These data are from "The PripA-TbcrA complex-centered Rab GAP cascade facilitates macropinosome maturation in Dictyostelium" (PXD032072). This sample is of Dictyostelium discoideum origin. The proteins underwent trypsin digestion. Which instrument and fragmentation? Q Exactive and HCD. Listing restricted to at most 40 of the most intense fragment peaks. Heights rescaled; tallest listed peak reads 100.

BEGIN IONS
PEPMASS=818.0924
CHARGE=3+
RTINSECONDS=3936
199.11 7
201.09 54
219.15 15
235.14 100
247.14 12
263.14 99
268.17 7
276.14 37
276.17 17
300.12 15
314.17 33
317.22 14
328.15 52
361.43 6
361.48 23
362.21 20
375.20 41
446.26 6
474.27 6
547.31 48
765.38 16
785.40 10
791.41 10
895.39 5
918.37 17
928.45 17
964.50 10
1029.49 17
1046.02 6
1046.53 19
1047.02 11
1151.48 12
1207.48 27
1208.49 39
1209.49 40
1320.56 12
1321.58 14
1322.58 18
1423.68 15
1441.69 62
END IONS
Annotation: [(219.15, "int(VF-CO)"), (235.14, "a2"), (247.14, "int(VF)"), (263.14, "b2"), (276.14, "int(FQ)"), (276.17, "int(FK)"), (300.12, "int(PSD)"), (317.22, "y3"), (362.21, "b3"), (375.20, "int(VFQ)"), (446.26, "y4"), (474.27, "int(VFQV)"), (547.31, "y5"), (765.38, "y6"), (785.40, "y13++"), (928.45, "y7"), (1029.49, "y8"), (1046.02, "y17++"), (1423.68, "y12-H2O"), (1441.69, "y12")]
Proposed peptide: VYVFQVFKPSDLTYW[Dioxidation]TEGLK
How sure: highly likely, 90%
Other possibilities: -
Mods: dioxidation on W15; Formula: C118H170N24O33; Mass error: +7.8 ppm; Share of listed intensity explained: 58%; Cleavages seen: 10 of 19; From protein: PH domain-containing protein DDB_G0275795 (DDB_G0275795, Q1ZXL0); Organism: Dictyostelium discoideum; Observed mass: 2451.255 Da